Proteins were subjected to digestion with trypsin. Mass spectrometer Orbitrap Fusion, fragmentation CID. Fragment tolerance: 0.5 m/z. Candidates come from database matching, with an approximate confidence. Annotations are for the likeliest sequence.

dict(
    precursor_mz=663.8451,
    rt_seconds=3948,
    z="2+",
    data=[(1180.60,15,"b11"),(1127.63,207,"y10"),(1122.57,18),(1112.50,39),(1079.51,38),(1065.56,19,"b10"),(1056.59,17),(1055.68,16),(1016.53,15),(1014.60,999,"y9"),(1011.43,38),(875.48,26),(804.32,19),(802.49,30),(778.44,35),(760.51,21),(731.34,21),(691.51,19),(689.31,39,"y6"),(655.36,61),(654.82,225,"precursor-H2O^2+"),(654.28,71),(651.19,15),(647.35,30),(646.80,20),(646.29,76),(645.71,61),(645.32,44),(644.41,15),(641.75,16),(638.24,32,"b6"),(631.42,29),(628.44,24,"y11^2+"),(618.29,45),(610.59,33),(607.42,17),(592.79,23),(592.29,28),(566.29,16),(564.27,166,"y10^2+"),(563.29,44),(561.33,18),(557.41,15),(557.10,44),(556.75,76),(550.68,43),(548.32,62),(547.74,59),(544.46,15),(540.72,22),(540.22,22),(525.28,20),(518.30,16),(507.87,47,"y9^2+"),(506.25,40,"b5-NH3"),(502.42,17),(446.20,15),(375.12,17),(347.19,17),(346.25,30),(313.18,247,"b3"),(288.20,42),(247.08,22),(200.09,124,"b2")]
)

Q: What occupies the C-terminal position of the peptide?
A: Lysine, symbol K.

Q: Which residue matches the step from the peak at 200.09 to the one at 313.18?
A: It works out to 113.09, which fits leucine or isoleucine (L/I) (residue mass 113.08).

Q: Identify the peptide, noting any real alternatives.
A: AQLPIDNEALDK (very strong)

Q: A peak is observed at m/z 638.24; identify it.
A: m/z 638.24 is identified as b6, representing the first 6 residues (AQLPID), charge 1+.